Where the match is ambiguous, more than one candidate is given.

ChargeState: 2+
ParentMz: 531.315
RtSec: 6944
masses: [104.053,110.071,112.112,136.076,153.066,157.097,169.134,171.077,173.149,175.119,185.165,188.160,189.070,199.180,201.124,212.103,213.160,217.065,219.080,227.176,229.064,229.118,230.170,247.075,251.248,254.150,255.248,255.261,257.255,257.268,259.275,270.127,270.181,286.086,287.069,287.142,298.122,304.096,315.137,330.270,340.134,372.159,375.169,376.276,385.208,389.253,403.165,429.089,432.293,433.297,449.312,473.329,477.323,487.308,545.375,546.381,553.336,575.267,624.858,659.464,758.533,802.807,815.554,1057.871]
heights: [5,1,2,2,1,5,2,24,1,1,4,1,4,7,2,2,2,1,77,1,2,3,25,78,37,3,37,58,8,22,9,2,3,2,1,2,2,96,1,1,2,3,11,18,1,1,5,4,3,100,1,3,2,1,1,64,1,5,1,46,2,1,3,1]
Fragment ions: {"104.05": "imm(M)", "157.10": "GV internal", "185.17": "VL-CO internal", "189.07": "MG internal", "199.18": "LI-CO internal", "213.16": "VL internal", "219.08": "a2", "227.18": "LI internal", "229.06": "b2-H2O", "230.17": "tag ion", "247.08": "b2", "270.18": "GVL internal", "286.09": "b3-H2O", "304.10": "b3", "375.17": "a4", "376.28": "y1", "403.17": "b4", "433.30": "y2", "546.38": "y3", "659.46": "y4", "758.53": "y5", "815.55": "y6"}
Call: DMGVLIGK(tmt) [near certain, 99%]
Mods: a TMT 6/10/11-plex tag on K8 | Elemental formula: C44[13C]4H85N10[15N]O13S | Matched intensity: 68% | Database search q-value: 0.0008 | Organism: Cyprinodon variegatus | Measured neutral mass: 1060.615 Da | Residues whose order the peaks leave open: D1-M2

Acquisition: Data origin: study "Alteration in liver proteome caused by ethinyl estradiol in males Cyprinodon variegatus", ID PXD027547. The origin of the sample is Cyprinodon variegatus. Sample details: run type: fraction series; material: liver; sex: male; TMT mix: 5 ethinyl estradiol 100 ng/L pools and 5 solvent control (DMSO) pools; time: 7 days exposure. Proteins were subjected to digestion with trypsin. Instrument for these spectra: LTQ Orbitrap Elite.